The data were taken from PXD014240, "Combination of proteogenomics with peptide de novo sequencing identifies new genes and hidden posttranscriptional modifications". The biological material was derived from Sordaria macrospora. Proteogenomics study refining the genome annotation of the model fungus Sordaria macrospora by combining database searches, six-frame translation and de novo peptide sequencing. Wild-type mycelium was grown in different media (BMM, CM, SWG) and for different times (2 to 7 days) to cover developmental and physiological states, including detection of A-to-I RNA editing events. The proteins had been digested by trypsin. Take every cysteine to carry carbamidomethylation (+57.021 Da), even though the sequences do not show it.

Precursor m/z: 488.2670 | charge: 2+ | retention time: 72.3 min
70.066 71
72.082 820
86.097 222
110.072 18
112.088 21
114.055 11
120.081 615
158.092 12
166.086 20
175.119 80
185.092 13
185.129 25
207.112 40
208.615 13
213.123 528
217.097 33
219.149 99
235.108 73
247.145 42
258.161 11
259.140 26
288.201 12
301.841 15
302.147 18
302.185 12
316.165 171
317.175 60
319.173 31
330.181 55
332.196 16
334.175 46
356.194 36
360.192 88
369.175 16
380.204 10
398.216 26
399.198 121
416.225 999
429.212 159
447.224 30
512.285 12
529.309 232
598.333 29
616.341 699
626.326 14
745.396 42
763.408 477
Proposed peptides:
  [+42.0106]-AVFSLPSGR | very high, 99%
PTMs: acetylation on the N-terminus
Elemental formula: C44H70N12O13
Theoretical neutral mass: 974.5185 Da
Mass error: +0.9 ppm
Explained intensity: 95%
Backbone bonds with an ion: 7 of 8
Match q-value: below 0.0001
Source protein: AB hydrolase-1 domain-containing protein (SMACR_04114, A0A8S8ZHP4)
Protein positions: 2-10
Measured neutral mass: 974.519 Da
Residues the ladder does not order: S7-G8
Ions assigned:
416.225,y(4)+
72.082,immonium V
616.341,y(6)+
120.081,immonium F
213.123,b(2)+
763.408,y(7)+
529.309,y(5)+
86.097,immonium L/I
316.165,internal VFS-H2O
429.212,b(4)-H2O+
399.198,y(4)-NH3+
219.149,internal VF-CO
360.192,b(3)+
175.119,y(1)+
235.108,internal FS
70.066,immonium P
334.175,internal VFS
247.145,internal VF
745.396,y(7)-H2O+
207.112,internal FS-CO
217.097,internal FS-H2O
319.173,y(3)+
447.224,b(4)+
598.333,y(6)-H2O+
398.216,y(4)-H2O+
185.129,a(2)+
112.088,immonium R-NH3
302.147,y(3)-NH3+
332.196,a(3)+
208.615,y(4)++
185.092,internal PS
512.285,y(5)-NH3+
158.092,y(1)-NH3+
114.055,b(1)+